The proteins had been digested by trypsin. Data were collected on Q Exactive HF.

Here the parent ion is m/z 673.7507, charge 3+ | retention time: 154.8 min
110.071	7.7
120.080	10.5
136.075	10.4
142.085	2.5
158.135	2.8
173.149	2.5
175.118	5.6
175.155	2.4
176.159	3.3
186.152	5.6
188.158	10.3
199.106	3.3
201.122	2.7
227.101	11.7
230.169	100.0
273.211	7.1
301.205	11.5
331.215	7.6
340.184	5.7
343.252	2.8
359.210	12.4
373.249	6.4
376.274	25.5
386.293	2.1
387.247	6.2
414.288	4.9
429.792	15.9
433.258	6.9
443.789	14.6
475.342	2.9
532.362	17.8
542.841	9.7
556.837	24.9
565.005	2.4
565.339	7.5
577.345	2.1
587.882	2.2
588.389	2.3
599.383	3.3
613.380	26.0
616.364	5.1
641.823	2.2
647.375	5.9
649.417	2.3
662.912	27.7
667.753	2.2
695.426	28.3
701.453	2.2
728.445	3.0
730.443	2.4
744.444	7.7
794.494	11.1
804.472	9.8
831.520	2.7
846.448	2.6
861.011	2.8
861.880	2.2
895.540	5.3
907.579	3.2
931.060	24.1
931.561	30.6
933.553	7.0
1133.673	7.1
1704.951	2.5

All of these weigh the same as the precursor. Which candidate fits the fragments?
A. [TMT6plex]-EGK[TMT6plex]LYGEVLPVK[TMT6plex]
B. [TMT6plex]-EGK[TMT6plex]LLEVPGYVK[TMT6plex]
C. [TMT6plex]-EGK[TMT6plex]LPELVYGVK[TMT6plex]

C fits best. How many b and y ions does each candidate match? 6 for A, 8 for B and 14 for C.

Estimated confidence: 0.99
Annotated peaks:
- 230.169: cleaved tag
- 695.426: y4
- 662.912: b8(2+)
- 613.380: b7(2+)
- 376.274: y1
- 556.837: b6(2+)
- 532.362: y3
- 443.789: b4(2+)
- 359.210: b1
- 794.494: y5
- 136.075: imm. Y
- 744.444: b9(2+)
- 331.215: a1
- 1133.673: y8
- 387.247: b3(2+)
- 340.184: int LPE
- 907.579: y6
- 475.342: y2
- 667.753: precursor-18(3+)